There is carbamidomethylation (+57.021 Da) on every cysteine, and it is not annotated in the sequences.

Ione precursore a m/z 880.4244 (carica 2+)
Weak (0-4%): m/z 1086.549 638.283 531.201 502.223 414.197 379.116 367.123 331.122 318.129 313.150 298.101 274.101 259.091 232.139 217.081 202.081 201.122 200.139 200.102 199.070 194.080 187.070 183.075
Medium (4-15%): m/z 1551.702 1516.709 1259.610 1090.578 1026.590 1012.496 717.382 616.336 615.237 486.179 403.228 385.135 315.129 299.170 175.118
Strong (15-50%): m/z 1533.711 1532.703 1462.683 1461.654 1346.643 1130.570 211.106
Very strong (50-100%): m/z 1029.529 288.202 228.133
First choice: VQADSETPNTTNVDLR
Confidence in the match: confident, 99%
Other candidates: none in contention
Modifications: none
Chemical formula: C71H118N22O30
Calculated mass: 1758.8384 Da
Error: -2.4 ppm
Intensity explained: 83%
Backbone bonds with an ion: 11 of 15
Observed mass: 1758.834 Da
Matched peaks: 175.118 y1; 187.070 internal-AD; 199.070 internal-SE-H2O; 200.102 internal-QA; 200.139 a2; 211.106 b2-NH3; 217.081 internal-SE; 228.133 b2; 274.101 internal-ADS; 288.202 y2; 299.170 b3; 313.150 internal-TPN; 315.129 internal-QAD; 318.129 internal-SET; 403.228 y3; 414.197 b4; 616.336 y5; 717.382 y6; 1012.496 y9-NH3; 1029.529 y9; 1130.570 y10; 1259.610 y11; 1346.643 y12; 1461.654 y13; 1532.703 y14; 1533.711 y14 M+1

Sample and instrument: For digestion, trypsin was used. Data acquired on Q Exactive.